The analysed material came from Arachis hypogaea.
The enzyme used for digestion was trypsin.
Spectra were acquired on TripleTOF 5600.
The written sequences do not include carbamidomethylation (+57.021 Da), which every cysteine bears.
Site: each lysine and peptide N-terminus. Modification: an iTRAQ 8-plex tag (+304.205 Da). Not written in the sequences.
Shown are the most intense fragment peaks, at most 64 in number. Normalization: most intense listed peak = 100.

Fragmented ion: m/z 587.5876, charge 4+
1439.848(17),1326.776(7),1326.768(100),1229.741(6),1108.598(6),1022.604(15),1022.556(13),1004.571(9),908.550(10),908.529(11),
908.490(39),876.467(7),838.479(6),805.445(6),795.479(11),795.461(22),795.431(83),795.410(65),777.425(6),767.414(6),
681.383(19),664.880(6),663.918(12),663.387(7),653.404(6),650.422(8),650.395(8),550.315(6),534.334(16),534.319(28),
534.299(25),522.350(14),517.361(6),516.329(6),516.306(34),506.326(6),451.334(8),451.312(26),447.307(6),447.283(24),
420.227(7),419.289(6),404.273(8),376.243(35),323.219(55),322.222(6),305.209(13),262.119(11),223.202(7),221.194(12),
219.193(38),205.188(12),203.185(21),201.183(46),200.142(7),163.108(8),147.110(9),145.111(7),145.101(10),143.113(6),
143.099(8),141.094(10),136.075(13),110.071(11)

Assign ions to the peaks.
y1 451.31; y2 522.35; y4 795.48; y9 1326.77; y10 1439.85; b1 420.23; b4 795.41; b5 908.49; b4-H2O 777.43; a4 767.41; cleaved tag 305.21

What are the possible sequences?
1) DDIFLIDFIGVLCAK (99%)

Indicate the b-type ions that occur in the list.
b1, b4 and b5.